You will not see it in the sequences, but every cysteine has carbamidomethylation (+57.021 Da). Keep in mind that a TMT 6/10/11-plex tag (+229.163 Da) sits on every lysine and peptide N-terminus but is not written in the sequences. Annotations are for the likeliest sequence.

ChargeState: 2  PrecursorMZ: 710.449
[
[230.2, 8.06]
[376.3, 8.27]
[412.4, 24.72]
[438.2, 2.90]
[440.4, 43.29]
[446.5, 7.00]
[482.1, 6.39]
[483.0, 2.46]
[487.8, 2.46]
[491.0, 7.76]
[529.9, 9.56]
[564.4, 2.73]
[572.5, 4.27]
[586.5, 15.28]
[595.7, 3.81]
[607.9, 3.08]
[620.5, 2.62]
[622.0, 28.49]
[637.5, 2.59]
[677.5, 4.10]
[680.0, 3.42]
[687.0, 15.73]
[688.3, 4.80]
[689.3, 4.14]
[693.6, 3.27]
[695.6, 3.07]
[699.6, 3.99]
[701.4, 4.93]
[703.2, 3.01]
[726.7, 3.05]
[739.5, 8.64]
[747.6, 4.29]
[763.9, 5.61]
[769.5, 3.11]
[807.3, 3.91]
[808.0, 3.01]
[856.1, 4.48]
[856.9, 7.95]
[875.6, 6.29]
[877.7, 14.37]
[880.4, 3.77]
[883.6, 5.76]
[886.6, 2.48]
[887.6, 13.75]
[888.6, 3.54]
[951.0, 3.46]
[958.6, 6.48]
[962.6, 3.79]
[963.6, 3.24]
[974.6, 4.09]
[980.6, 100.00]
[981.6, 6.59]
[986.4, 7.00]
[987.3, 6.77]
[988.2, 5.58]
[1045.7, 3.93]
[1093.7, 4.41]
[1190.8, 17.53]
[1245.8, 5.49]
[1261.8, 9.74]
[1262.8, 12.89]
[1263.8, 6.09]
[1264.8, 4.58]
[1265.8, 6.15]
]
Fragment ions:
y9+ 980.6
b2+ 440.4
a2+ 412.4
y9++ 491.0
y4+ 446.5
y9+ isotope 981.6
b6+ 875.6
y8+ 883.6
b10+ 1245.8
y10+ 1093.7
b5+ 747.6
b7+ 974.6
b8+ 1045.7
y9-H2O+ 962.6
y7-NH3+ 769.5
Proposed peptides:
* PLPPIQVASLR (99%)
Modified residues: only the fixed ones
Formula: C63[13C]4H115N16[15N]O16
Theoretical neutral mass: 1418.8812 Da
Protein: E1A-binding protein p400 (EP400, Q96L91)
Residues: 2508-2518
Protein's organism: Homo sapiens
Precursor neutral mass: 1418.883 Da
Residues the ladder does not order: P4-I5, S9-L10

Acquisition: This one is from Homo sapiens. Sample details: run type: fraction series; strain: Jurkat; material: cells; health: T-cell acute lymphoblastic leukemia cell line; time: 4 hours; tmt channels: vehicle (DMSO) x3, ALV1 1 µM, ALV2 1 µM; fraction: 23. Enzyme: trypsin. Fragmentation was carried out by CID, with Orbitrap Fusion Lumos as the instrument. Expect fragment mass errors of up to 0.5 m/z.